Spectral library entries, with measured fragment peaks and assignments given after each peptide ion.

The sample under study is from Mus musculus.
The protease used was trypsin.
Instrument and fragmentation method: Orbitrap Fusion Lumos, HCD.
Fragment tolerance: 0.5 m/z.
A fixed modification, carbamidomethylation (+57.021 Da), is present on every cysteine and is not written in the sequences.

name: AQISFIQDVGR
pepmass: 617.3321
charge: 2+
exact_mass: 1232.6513
mz: [120.13,129.10,130.10,133.10,136.06,141.10,147.12,159.12,169.11,171.08,175.16,183.05,185.10,186.18,187.17,199.16,200.10,201.11,215.17,227.16,232.10,242.12,243.17,244.17,260.21,272.13,276.16,300.20,313.14,327.10,331.17,340.12,355.19,357.14,358.10,361.26,372.19,401.19,417.33,425.14,443.21,446.28,453.21,461.13,471.17,480.22,490.17,494.85,504.21,520.15,526.37,529.19,546.11,547.30,553.22,557.29,561.16,564.46,572.21,573.26,574.30,575.37,585.25,587.24,591.47,599.26,600.27,603.61,608.06,608.88,620.23,641.35,646.42,658.62,674.23,676.26,677.27,687.30,688.33,690.56,705.29,709.50,717.41,719.30,731.38,732.35,752.24,776.33,805.49,832.38,834.37,835.34,878.41,879.44,921.44,922.45,933.46,934.46,1034.50,1035.44]
intensity: [19.73,38.21,11.48,10.43,9.22,9.73,51.49,10.22,8.28,7.72,15.22,32.12,9.15,11.58,17.66,21.60,100.00,19.85,8.71,12.40,9.51,12.04,8.23,11.47,33.87,15.21,12.59,10.82,16.18,8.75,16.77,13.49,9.54,9.06,45.21,19.22,9.14,9.81,8.08,15.17,17.76,8.39,24.42,9.64,14.13,9.67,8.96,10.20,9.65,8.27,9.61,10.47,7.69,8.23,11.14,9.06,8.60,13.99,9.21,10.54,29.57,10.14,8.14,8.09,12.19,36.95,21.80,15.47,9.34,10.01,9.97,9.85,8.01,8.40,9.44,9.33,7.86,34.17,12.15,11.81,12.09,27.03,7.68,10.61,12.39,9.51,31.90,11.84,9.92,8.47,35.92,15.71,17.60,9.86,91.39,48.35,17.99,9.36,18.50,11.00]
assignment: ["immonium F",null,null,null,null,null,null,null,null,null,"y1","b2-NH3",null,null,null,null,"b2",null,null,null,"y2",null,null,null,null,null,null,null,"b3",null,"y3",null,null,null,null,null,"a4",null,null,null,null,"y4",null,null,null,null,null,null,null,null,null,"b5-H2O",null,"b5",null,null,null,null,null,null,"y5","y5 isotope",null,null,null,null,null,null,null,null,null,null,null,null,null,null,null,"y6","y6 isotope",null,null,null,null,null,null,null,null,null,null,null,"y7","y7 isotope",null,null,"y8","y8 isotope",null,null,"y9","y9 isotope"]
Estimated confidence: 0.99

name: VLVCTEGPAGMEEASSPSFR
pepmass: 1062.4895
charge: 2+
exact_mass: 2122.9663
mz: [117.09,129.12,132.96,147.02,171.07,175.13,185.13,186.12,201.11,213.20,214.13,234.09,244.14,252.15,260.14,261.99,270.16,288.13,300.07,311.18,312.19,329.23,339.08,343.11,357.02,361.10,365.22,373.16,381.26,383.22,391.10,392.08,409.18,438.16,444.15,447.19,448.12,456.07,459.06,472.24,474.15,490.14,500.32,506.19,507.20,508.18,529.23,543.21,547.54,555.29,575.10,576.28,585.17,593.22,594.26,603.19,615.42,642.15,647.06,655.30,660.24,672.23,674.10,680.31,681.26,683.29,684.23,686.21,702.51,711.70,712.44,713.43,741.07,741.81,742.99,744.06,746.20,751.31,752.32,753.28,759.32,761.67,854.25,880.35,881.33,882.40,897.97,927.44,1009.44,1010.35,1197.51,1198.48,1365.66,1366.58,1367.54,1422.60,1423.56,1551.68,1652.65,1653.76]
intensity: [9.50,7.67,16.58,11.13,8.18,15.15,52.98,7.90,6.40,100.00,7.04,9.56,11.81,7.60,20.08,14.26,10.73,8.75,6.30,7.88,33.94,13.48,7.82,12.41,9.74,18.27,7.88,29.52,12.27,11.70,13.81,7.07,9.69,17.66,8.37,6.92,10.15,7.62,6.73,16.91,7.32,14.18,6.65,68.55,25.37,7.80,8.17,7.20,11.68,8.14,7.35,6.92,11.14,40.11,10.00,16.32,10.10,6.56,6.37,11.66,9.67,6.56,9.81,32.79,12.11,15.48,13.72,6.61,9.04,11.70,6.90,7.44,19.36,7.97,27.27,9.20,6.68,47.36,22.97,8.34,14.77,9.48,6.79,37.87,19.19,6.97,12.26,6.91,19.13,12.14,18.21,8.96,17.42,14.20,8.83,25.54,21.61,10.00,15.23,18.01]
assignment: [null,null,null,null,null,"y1","a2",null,null,"b2",null,null,null,null,null,null,null,null,null,null,"b3",null,null,null,null,null,null,null,null,null,null,null,"y3",null,"a4",null,null,null,null,"b4",null,null,null,"y4","y4 isotope",null,null,null,null,"b5-H2O",null,null,null,"y5","y5 isotope",null,null,null,null,null,null,null,null,"y6","y6 isotope","y13^2+",null,null,null,"y14^2+",null,null,null,null,null,null,null,"y7","y7 isotope",null,"b7",null,null,"y8","y8 isotope",null,null,"b9","y9","y9 isotope","y11","y11 isotope","y13","y13 isotope",null,"y14","y14 isotope","y15","y16","y16 isotope"]
Estimated confidence: 0.99

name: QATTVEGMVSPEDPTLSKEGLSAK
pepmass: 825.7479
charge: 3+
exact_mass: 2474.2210
mz: [120.06,129.13,147.15,155.13,172.15,173.08,185.08,187.12,199.15,200.14,221.14,227.13,229.11,231.14,249.12,283.20,284.15,288.03,301.13,305.18,314.10,318.10,342.12,349.12,355.17,363.16,366.25,367.09,368.07,384.16,385.13,417.19,418.19,429.10,438.18,465.20,466.22,467.15,468.07,475.24,476.32,483.24,484.28,486.19,556.92,565.11,566.00,567.12,583.30,600.21,601.34,604.28,612.18,613.15,623.49,669.26,670.22,688.05,715.34,716.32,727.95,732.35,736.52,737.39,753.66,771.13,774.73,780.07,780.90,800.33,801.30,809.20,814.30,815.38,816.49,817.51,819.78,820.61,829.69,833.33,845.25,853.10,853.91,895.52,899.36,900.41,917.58,923.69,924.55,932.48,943.37,979.21,982.19,987.68,988.56,1130.50,1131.57,1471.69,1472.74,1559.68]
intensity: [13.77,13.64,11.05,12.79,21.09,9.66,10.25,9.69,6.84,32.03,34.13,7.50,6.52,8.03,11.88,8.98,12.67,7.27,9.36,11.07,8.40,12.27,32.20,19.21,7.10,10.20,9.06,35.47,8.76,15.33,13.24,9.18,6.63,25.20,8.96,9.09,22.74,10.16,6.64,10.19,11.10,13.13,13.15,8.00,9.48,6.91,72.46,8.94,6.52,23.65,14.50,12.76,8.68,9.44,20.73,8.09,16.97,6.71,6.70,7.38,6.88,11.18,100.00,28.71,7.90,13.66,6.77,83.69,29.25,16.39,11.09,7.79,17.83,9.29,6.68,15.98,69.38,23.43,25.42,8.20,8.34,22.38,9.39,7.53,15.82,8.40,22.34,37.40,15.66,8.54,7.50,8.36,14.99,9.56,19.63,8.92,6.97,8.74,8.43,6.67]
assignment: [null,"y1-H2O","y1",null,"a2",null,null,null,null,"b2",null,null,null,null,null,"b3-H2O","b3-NH3",null,"b3","y3",null,null,null,null,null,null,null,"y7^2+",null,null,null,null,null,null,null,null,null,null,null,"y5",null,null,"b5-NH3",null,null,null,"y11^2+",null,null,null,null,"y6",null,null,"y12^2+",null,null,"y13^2+",null,null,null,"y7","y14^2+",null,null,null,null,"y15^2+",null,null,null,null,null,null,null,null,null,null,"y16^2+",null,null,null,null,null,null,null,"b9","y18^2+",null,"y9",null,null,null,null,null,null,null,"y14","y14 isotope",null]
Estimated confidence: 0.99

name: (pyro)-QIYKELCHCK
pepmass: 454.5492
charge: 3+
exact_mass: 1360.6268
mz: [110.09,120.16,129.10,130.08,133.09,136.07,143.10,147.07,157.08,158.16,159.05,171.10,173.12,175.14,183.11,187.11,197.20,198.13,199.10,201.09,215.17,216.08,217.10,227.16,232.13,235.11,249.14,255.09,263.07,272.12,274.15,290.10,291.11,307.12,344.06,345.18,359.23,361.15,362.15,366.29,372.34,376.76,380.05,381.01,392.18,394.09,394.69,395.47,398.36,408.40,417.54,419.14,422.61,423.83,426.18,432.00,433.25,436.17,437.14,438.35,440.46,441.66,444.18,445.45,446.43,448.82,450.03,450.95,458.41,459.26,479.21,487.41,488.17,490.21,491.15,500.25,515.13,515.94,535.66,542.85,548.75,569.23,570.17,579.15,587.14,604.26,605.32,606.24,608.30,617.31,645.35,650.32,651.33,652.37,666.28,717.10,752.28,753.29,779.34,846.33]
intensity: [14.63,49.13,100.00,11.91,9.69,25.21,6.30,28.84,14.34,5.69,6.56,8.05,11.32,17.59,15.78,7.60,28.01,8.18,12.22,6.76,8.69,7.03,7.15,6.33,15.63,12.40,5.93,8.22,8.04,6.47,7.69,9.67,6.08,10.53,6.15,11.52,7.01,15.06,8.65,12.32,6.14,18.02,19.67,6.23,6.77,9.21,16.94,9.30,7.51,8.01,6.44,6.51,8.69,8.03,8.78,8.19,6.71,12.30,22.37,8.71,6.83,5.71,15.04,31.18,6.15,11.22,9.30,6.96,18.24,9.29,8.05,24.75,17.29,37.80,11.12,10.25,6.14,18.83,13.27,14.85,24.17,17.34,8.99,20.05,6.06,11.64,56.47,17.77,8.97,7.07,9.24,12.75,10.19,5.93,10.98,5.85,94.36,27.49,9.80,8.56]
assignment: ["immonium H",null,"y1-H2O",null,null,"immonium Y",null,"y1",null,null,null,null,null,null,null,null,"a2",null,null,null,null,null,null,null,null,null,null,null,null,null,null,null,null,"y2",null,null,"y5^2+",null,null,null,null,null,"b6^2+ or y8^3+",null,null,null,null,null,null,null,null,null,null,null,null,null,null,null,null,null,null,null,"y3",null,null,"precursor-H2O^3+",null,null,null,null,null,null,null,null,null,null,null,null,null,null,null,"y8^2+",null,null,null,"y4",null,null,"b9^2+",null,"b5",null,null,null,null,null,null,null,null,"y6"]
Estimated confidence: 0.99